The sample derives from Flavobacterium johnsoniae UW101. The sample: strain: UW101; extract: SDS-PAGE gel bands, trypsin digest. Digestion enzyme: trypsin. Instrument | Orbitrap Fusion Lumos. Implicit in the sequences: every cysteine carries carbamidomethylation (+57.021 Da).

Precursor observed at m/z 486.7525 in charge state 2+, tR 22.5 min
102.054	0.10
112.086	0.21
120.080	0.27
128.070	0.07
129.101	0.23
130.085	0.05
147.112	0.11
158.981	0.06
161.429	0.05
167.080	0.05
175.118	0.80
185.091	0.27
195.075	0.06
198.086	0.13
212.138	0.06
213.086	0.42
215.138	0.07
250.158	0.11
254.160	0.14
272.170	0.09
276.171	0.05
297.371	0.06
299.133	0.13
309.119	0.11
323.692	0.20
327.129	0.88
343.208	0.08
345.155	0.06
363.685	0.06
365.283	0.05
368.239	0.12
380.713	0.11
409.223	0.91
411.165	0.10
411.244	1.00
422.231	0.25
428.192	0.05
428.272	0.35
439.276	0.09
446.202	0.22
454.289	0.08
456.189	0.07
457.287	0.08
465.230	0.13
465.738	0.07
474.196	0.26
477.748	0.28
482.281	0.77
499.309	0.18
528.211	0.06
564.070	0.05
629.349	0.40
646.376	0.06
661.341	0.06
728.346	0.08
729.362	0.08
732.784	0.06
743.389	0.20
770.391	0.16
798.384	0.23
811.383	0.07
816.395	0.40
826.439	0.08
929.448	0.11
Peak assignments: 175.118 (y1+ +R); 428.272 (y3+ +PR); 499.309 (y4+ +A); 250.158 (y4++); 646.376 (y5+ +F); 323.692 (y5++); 380.713 (y6++ +N); 409.223 (y7++ +G); 213.086 (b2+ +(+26)-EG); 327.129 (b3+ +N); 474.196 (b4+ +F); 798.384 (b7+ +APR); 411.244 (y3-NH3+); 482.281 (y4-NH3+); 629.349 (y5-NH3+); 743.389 (y6-NH3+); 195.075 (b2-H2O+); 309.119 (b3-H2O+); 456.189 (b4-H2O+); 528.211 (b5-NH3+); 128.070 (a1+); 185.091 (a2+); 299.133 (a3+); 446.202 (a4+); 770.391 (a7+); 477.748 (prec-H2O++); 254.160 (internal PR); 102.054 (immonium E); 112.086 (immonium R-NH3); 120.080 (immonium F)
ID: (+26)-EGNFAPRR (0.80); or anything else (0.20)